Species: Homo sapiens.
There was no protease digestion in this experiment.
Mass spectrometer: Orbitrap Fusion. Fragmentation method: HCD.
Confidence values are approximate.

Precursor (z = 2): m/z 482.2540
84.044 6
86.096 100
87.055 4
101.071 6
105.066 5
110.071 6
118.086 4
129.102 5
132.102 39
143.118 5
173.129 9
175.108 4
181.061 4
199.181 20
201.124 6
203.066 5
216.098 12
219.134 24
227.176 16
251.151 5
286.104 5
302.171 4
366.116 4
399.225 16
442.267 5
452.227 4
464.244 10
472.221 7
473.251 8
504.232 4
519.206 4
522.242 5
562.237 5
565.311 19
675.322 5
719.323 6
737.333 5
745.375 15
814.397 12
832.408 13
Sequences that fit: {"ILSQSTDSL": "99%"}
Precursor error: +1.5 ppm
Intensity explained: 70%
Bond coverage: 4 of 8
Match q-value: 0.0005
Neutral mass: 962.493 Da
Stretches of unproven order: S3-Q4, S5-D7
Peak assignments: 84.044 -> Q-NH3 immonium | 86.096 -> L/I immonium | 101.071 -> Q immonium | 132.102 -> y(1) | 199.181 -> a(2) | 201.124 -> y(2)-H2O | 203.066 -> internal DS | 216.098 -> internal SQ | 219.134 -> y(2) | 227.176 -> b(2) | 442.267 -> b(4) | 473.251 -> precursor-H2O^2 | 504.232 -> y(5)-H2O | 522.242 -> y(5) | 719.323 -> y(7)-H2O | 737.333 -> y(7) | 745.375 -> b(7) | 814.397 -> b(8)-H2O | 832.408 -> b(8)